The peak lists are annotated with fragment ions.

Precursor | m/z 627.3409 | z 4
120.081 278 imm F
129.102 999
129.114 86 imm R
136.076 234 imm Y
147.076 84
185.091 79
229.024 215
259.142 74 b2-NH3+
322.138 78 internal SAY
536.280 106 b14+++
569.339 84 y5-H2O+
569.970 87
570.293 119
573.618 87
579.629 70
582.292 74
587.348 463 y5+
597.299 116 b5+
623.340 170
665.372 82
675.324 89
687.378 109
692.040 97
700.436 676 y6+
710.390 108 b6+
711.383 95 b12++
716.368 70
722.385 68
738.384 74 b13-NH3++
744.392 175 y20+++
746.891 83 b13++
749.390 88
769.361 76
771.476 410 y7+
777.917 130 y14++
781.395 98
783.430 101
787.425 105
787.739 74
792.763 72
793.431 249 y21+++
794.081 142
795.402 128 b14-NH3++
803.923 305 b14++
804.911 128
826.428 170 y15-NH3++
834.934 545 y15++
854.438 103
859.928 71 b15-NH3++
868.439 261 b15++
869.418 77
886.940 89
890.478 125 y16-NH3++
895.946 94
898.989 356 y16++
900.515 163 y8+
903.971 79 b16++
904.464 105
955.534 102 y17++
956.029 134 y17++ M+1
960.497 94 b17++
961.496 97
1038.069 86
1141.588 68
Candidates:
1. KFSAYIKNSRPEANEALERGLL 99%
PTMs: none
Elemental formula: C111H180N32O34
Monoisotopic mass: 2505.3340 Da
Error: +0.2 ppm
Matched intensity: 60%
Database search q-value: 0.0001
Protein match: Chloride intracellular channel protein 4 (CLIC4, Q9Y696)
Location: 124-145
Taxon: Homo sapiens
Neutral mass: 2505.334 Da

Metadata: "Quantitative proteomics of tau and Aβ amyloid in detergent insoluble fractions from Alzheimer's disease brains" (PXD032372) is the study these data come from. The sample analysed here came from Homo sapiens. Experimental condition: material: frontal cortex; clinical group: Alzheimer's disease. Proteolysis was carried out with Lys-N. Mass spectrometer Orbitrap Eclipse, fragmentation HCD.